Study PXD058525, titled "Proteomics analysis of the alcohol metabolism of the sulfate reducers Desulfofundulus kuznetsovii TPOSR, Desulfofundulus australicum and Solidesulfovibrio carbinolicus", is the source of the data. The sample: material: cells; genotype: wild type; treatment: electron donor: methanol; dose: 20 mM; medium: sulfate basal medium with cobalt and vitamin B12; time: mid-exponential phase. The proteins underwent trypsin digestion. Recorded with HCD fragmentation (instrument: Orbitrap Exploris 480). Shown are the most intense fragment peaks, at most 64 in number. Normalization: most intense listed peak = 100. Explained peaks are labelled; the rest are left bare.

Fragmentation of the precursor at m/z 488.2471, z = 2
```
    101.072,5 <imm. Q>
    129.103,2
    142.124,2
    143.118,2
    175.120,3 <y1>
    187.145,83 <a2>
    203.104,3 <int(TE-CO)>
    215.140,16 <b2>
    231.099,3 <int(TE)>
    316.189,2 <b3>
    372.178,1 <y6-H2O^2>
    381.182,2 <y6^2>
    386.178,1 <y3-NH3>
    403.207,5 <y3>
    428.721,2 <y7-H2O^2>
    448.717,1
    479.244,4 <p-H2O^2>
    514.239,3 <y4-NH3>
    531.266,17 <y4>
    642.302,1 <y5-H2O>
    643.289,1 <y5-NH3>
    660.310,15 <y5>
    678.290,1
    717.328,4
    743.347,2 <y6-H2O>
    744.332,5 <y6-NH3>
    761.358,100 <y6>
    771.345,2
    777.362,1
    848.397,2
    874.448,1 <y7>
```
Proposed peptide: TITEQNNR - 0.99
Modifications: none | Formula: C38H66N14O16 | Theoretical neutral mass: 974.4781 Da | Precursor mass error: +1.6 ppm